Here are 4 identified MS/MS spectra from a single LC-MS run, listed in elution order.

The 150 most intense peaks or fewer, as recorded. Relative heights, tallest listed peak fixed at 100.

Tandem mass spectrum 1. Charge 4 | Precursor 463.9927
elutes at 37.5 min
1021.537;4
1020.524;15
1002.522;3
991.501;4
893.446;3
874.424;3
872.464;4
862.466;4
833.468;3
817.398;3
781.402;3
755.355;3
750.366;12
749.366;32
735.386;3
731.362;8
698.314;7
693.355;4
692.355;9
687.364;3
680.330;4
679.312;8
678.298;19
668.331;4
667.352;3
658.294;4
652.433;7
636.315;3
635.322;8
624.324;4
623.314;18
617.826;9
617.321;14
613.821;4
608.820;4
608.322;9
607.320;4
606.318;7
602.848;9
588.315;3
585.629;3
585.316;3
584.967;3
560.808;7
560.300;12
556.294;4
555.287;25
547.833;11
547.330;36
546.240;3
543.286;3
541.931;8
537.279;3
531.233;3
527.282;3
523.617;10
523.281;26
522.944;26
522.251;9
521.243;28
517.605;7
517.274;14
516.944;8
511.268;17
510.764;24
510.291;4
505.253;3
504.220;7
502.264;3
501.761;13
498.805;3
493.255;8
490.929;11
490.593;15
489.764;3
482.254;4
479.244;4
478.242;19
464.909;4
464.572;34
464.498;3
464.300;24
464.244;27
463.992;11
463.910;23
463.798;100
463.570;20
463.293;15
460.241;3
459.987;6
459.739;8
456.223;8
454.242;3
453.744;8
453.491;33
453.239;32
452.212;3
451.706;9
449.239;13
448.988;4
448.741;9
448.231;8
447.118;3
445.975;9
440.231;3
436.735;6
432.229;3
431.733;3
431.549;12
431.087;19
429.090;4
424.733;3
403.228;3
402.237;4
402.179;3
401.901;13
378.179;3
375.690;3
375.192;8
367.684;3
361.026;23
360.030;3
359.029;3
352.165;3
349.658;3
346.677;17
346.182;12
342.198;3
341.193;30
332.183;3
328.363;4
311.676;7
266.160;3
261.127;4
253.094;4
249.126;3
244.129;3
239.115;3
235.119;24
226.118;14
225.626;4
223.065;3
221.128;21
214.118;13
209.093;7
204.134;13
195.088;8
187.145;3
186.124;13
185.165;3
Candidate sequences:
  (carb)-DKPHVNVGTIGHVDHGK (confidence 99%)
Modified residues: carbamylation on the N-terminus
Calculated monoisotopic mass: 1851.9340 Da
Precursor mass error: +4.1 ppm
Bond coverage: 14 of 16
Organism: Homo sapiens
Order not fixed by the main ion series: D1-K2, G16-K17
Assigned peaks:
749.37 → y7+
341.19 → y3+
521.24 → b4+
522.94 → y15+++
523.28 → y15+++ isotope
555.29 → y5+
510.76 → y10++
346.68 → y6++
511.27 → y10++ isotope
490.59 → y14+++
1020.52 → y10+
617.32 → y12++
501.76 → y10-H2O++
186.12 → y2-H2O+
204.13 → y2+
560.30 → y11++
750.37 → y7+ isotope
490.93 → y14+++ isotope
463.99 → precursor++++
523.62 → y15+++ 2nd isotope
608.32 → y12-H2O++
692.36 → y6+
617.83 → y12++ isotope
522.25 → b4+ isotope
375.19 → y7++
456.22 → y4+
493.26 → a4+
459.74 → precursor-NH3++++
448.23 → internal-PHVN
731.36 → y7-H2O+
504.22 → b4-NH3+
459.99 → precursor-NH3++++ isotope
261.13 → b4++
693.36 → y6+ isotope
991.50 → b9+
862.47 → y8+
482.25 → y9++
608.82 → y12-H2O++ isotope
556.29 → y5+ isotope
460.24 → precursor-NH3++++ 2nd isotope
1002.52 → y10-H2O+
375.69 → y7++ isotope
537.28 → y5-H2O+
735.39 → y14++
367.68 → b6++
342.20 → y3+ isotope
352.17 → internal-HVD
431.73 → y8++
502.26 → y10-H2O++ isotope

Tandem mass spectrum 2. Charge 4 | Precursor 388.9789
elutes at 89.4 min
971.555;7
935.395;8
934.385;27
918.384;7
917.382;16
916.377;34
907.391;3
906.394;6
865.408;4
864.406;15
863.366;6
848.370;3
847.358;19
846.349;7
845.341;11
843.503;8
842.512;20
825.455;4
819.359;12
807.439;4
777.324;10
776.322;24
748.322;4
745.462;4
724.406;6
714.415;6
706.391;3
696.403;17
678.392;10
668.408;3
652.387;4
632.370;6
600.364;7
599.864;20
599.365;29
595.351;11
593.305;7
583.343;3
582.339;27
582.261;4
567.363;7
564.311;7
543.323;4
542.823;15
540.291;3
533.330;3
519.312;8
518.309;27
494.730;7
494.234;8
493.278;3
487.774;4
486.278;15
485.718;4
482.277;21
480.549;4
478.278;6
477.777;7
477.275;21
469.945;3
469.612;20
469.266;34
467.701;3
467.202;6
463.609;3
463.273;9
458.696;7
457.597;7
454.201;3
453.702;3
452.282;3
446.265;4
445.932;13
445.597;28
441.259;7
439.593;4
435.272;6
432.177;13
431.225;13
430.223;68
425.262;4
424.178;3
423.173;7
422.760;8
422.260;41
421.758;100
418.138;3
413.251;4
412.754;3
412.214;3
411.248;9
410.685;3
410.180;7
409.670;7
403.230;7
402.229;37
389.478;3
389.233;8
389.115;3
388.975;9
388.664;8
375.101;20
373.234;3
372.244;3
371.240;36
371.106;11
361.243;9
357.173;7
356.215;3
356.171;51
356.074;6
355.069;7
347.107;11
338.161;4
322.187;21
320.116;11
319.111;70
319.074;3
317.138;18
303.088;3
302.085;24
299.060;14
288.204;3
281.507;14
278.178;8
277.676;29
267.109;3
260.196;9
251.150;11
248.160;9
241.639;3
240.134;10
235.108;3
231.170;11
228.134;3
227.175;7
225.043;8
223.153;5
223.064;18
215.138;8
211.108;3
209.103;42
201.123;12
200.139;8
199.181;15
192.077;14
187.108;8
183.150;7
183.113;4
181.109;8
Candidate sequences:
  FAHLLQ(deam)PIRDLTK (confidence 99%)
Modified residues: deamidation on Q6
Calculated monoisotopic mass: 1551.8773 Da
Precursor mass error: +5.9 ppm
Bond coverage: 9 of 12
Organism: Homo sapiens
Order not fixed by the main ion series: F1-A2, R9-D10, T12-K13
Assigned peaks:
421.76 → y7++
356.17 → b3+
422.26 → y7++ isotope
599.37 → y10++
445.60 → y11+++
582.34 → b5+
477.28 → y8-H2O++
322.19 → internal-AHL
842.51 → y7+
599.86 → y10++ isotope
696.40 → internal-PIRDLT
542.82 → y9++
486.28 → y8++
281.51 → y7+++
445.93 → y11+++ isotope
595.35 → internal-PIRDL
248.16 → y2+
361.24 → y3+
388.98 → precursor++++
422.76 → y7++ 2nd isotope
477.78 → y8-H2O++ isotope
600.36 → y10++ 2nd isotope
971.56 → y8+
357.17 → b3+ isotope
435.27 → internal-AHLL
632.37 → y5+
478.28 → y8-H2O++ 2nd isotope
543.32 → y9++ isotope
446.27 → y11+++ 2nd isotope
745.46 → y6+
413.25 → y7-NH3++
338.16 → b3-H2O+
356.22 → internal-LLQ(deam)
583.34 → b5+ isotope
493.28 → internal-HLLQ(deam)
412.75 → y7-H2O++
373.23 → y6++

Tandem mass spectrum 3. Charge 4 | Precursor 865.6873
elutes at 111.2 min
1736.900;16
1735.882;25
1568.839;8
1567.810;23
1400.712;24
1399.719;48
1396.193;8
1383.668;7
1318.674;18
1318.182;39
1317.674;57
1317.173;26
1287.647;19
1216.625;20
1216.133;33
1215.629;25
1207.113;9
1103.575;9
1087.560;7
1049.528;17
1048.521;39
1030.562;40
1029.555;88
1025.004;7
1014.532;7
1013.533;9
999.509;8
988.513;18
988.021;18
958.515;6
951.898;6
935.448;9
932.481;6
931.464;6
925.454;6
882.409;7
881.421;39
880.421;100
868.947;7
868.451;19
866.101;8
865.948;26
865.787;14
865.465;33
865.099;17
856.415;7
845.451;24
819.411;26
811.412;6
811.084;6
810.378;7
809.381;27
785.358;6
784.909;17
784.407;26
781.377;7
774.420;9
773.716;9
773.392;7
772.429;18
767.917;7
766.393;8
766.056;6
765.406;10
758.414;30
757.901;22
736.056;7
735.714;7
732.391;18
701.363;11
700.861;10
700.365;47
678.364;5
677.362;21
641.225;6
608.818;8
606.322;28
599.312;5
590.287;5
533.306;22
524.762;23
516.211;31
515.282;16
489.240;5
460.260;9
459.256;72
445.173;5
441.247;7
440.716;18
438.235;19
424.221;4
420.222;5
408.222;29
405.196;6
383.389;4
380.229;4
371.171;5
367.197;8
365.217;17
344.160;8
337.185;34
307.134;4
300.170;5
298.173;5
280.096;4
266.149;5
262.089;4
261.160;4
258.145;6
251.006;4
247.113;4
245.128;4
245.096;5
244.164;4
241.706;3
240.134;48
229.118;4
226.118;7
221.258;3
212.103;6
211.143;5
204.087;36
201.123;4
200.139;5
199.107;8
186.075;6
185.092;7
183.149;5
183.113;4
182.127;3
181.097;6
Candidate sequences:
  M(ox)PEAAPPVAPAPAAPTPAAPAPAPSWPLSSSVPSQK (confidence 90%)
Modified residues: oxidation on M1
Calculated monoisotopic mass: 3458.7544 Da
Precursor mass error: -9.9 ppm
Bond coverage: 16 of 35
Organism: Homo sapiens
Order not fixed by the main ion series: M1-P2, E3-A4, P6-V8, P10-A11, P12-A14, P15-T16, P17-A19, P20-A21, P22-A23, P24-S25, P27-L28, S30-V32, P33-K36
Assigned peaks:
880.42 → b9+
1029.56 → y10+
459.26 → y4+
1317.67 → y28-NH3++
240.13 → internal-AAP
1399.72 → y13+
700.37 → y13++
1030.56 → y10+ isotope
881.42 → b9+ isotope
1048.52 → b11+
1318.18 → y28-NH3++ isotope
337.19 → internal-AAPP
516.21 → b5+
408.22 → internal-PAPAA
809.38 → b8+
1317.17 → y28-H2O++
784.41 → y15++
819.41 → y8+
1735.88 → y17+
1215.63 → y11+
1400.71 → y13+ isotope
1567.81 → y15+
533.31 → internal-PPVAPA
1216.63 → y11+ isotope
868.45 → y17++
438.24 → internal-PAAPT
1287.65 → b14+
988.02 → y20++
1318.67 → y28-NH3++ 2nd isotope
732.39 → y7+
1049.53 → b11+ isotope
365.22 → internal-APPV
784.91 → y15++ isotope
515.28 → y10++
701.36 → y13++ 2nd isotope
700.86 → y13++ isotope
460.26 → y4+ isotope
199.11 → internal-PT
367.20 → internal-APTP
185.09 → internal-PS
810.38 → b8+ isotope
441.25 → y4-H2O+
868.95 → y17++ isotope
258.15 → y2-NH3+
181.10 → b2-CH4SO+
211.14 → internal-PL
183.15 → internal-PL-CO
599.31 → y11-H2O++
371.17 → internal-PSW
445.17 → b4+
245.10 → b2+
266.15 → internal-APP
298.17 → internal-PLS
201.12 → internal-LS
183.11 → internal-LS-H2O

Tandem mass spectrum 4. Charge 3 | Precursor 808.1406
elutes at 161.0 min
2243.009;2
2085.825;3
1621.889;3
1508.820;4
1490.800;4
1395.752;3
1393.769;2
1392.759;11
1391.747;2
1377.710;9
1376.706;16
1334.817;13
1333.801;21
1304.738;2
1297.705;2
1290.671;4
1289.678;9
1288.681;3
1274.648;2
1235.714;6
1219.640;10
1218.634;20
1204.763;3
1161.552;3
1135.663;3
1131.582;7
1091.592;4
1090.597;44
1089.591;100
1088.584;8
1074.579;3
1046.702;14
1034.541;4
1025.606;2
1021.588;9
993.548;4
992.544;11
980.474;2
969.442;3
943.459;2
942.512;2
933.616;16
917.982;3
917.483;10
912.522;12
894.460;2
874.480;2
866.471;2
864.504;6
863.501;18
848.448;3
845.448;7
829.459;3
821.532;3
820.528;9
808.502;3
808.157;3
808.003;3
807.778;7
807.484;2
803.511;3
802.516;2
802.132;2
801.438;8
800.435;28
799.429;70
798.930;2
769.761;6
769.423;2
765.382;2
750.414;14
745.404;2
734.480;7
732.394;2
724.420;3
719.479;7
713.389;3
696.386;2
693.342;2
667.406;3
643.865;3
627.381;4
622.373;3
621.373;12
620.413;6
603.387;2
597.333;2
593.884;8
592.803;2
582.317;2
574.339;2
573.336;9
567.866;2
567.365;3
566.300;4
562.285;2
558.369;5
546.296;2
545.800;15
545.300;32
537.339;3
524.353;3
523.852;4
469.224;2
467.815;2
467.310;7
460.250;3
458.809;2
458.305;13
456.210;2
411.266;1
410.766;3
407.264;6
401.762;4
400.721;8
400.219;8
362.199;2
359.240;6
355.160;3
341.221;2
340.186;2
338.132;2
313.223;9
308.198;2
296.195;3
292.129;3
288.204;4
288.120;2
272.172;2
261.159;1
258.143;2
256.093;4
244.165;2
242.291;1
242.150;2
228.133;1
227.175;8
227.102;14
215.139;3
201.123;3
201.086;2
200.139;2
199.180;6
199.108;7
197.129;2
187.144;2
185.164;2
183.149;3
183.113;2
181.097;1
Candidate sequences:
  KLAPPLVTLLSAEPELQ(deam)YVALR (confidence 99%)
Modified residues: deamidation on Q17
Calculated monoisotopic mass: 2421.3883 Da
Precursor mass error: +4.8 ppm
Bond coverage: 16 of 21
Organism: Homo sapiens
Order not fixed by the main ion series: K1-A3, P4-L6, L21-R22
Assigned peaks:
1089.59 → y9+
1090.60 → y9+ isotope
545.30 → y9++
1333.80 → b13+
1218.63 → y10+
863.50 → y7+
933.62 → b9+
1376.71 → y12+
545.80 → y9++ isotope
227.10 → internal-EP
750.41 → y6+
1046.70 → b10+
458.31 → y4+
621.37 → y5+
992.54 → y8+
1219.64 → y10+ isotope
1289.68 → y11+
313.22 → b3+
820.53 → b8+
1377.71 → y12+ isotope
593.88 → b12-H2O++
227.18 → internal-LL
467.31 → b9++
719.48 → b7+
199.11 → internal-EP-CO
199.18 → internal-LL-CO
407.26 → internal-PPLV
864.50 → y7+ isotope
620.41 → b6+
359.24 → y3+
558.37 → b11-H2O++
1290.67 → y11+ isotope
523.85 → b10++
288.20 → y2+
1091.59 → y9+ 2nd isotope
401.76 → b8-H2O++
993.55 → y8+ isotope
622.37 → y5+ isotope
410.77 → b8++
1204.76 → b12+
201.12 → internal-VT
215.14 → internal-TL
296.20 → b3-NH3+
567.37 → b11++
667.41 → b13++
821.53 → b8+ isotope
803.51 → b8-NH3+
524.35 → b10++ isotope
187.14 → internal-TL-CO
802.52 → b8-H2O+
745.40 → y13++
802.13 → precursor-H2O+++
201.09 → internal-AE
288.12 → internal-SAE
340.19 → internal-PEL
567.87 → b11++ isotope
197.13 → b4-NH3++
603.39 → b6-NH3+
308.20 → internal-PPL
467.82 → b9++ isotope
183.11 → internal-VT-H2O
411.27 → b8++ isotope

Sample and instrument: The sample material stems from Homo sapiens. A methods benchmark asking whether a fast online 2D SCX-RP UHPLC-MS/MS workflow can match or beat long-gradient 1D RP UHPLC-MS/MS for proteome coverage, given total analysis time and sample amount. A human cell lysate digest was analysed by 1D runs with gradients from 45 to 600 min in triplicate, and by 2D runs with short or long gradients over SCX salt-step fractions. Digestion was done with trypsin. Fragmentation technique: HCD.